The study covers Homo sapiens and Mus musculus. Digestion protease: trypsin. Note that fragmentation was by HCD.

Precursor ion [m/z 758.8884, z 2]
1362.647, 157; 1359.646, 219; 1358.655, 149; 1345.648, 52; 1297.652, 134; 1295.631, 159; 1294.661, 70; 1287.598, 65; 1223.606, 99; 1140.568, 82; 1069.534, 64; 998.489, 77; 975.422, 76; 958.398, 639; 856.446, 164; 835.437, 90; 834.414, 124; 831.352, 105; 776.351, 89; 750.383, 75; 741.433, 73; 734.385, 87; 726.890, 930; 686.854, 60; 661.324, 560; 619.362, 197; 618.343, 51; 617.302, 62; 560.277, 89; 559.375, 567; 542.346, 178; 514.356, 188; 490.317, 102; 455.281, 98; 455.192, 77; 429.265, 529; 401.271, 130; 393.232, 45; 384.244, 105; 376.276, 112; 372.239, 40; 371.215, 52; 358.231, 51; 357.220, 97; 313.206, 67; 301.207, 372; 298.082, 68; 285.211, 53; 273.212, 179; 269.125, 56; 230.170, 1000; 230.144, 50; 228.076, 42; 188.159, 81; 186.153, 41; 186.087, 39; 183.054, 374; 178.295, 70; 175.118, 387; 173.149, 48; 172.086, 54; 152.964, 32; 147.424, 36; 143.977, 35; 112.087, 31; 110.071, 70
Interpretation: [+229.1629]-M[+15.9949]AAYTDEGGK[+229.1629]
Assignment confidence: highly likely
Molecular formula: C59[13C]8H107N13[15N]2O22S
Precursor mass error: -1.5 ppm
Matched intensity: 31%
Identified fragments:
376.276  y1
490.317  y3
619.362  y4
734.385  y5
835.437  y6
998.489  y7
1069.534  y8
1140.568  y9
384.244  b2-CH4SO
455.281  b3-CH4SO
618.343  b4-CH4SO
834.414  b6-CH4SO
726.890  prec-CH4SO²⁺
750.383  prec-NH3²⁺
230.170  intact tag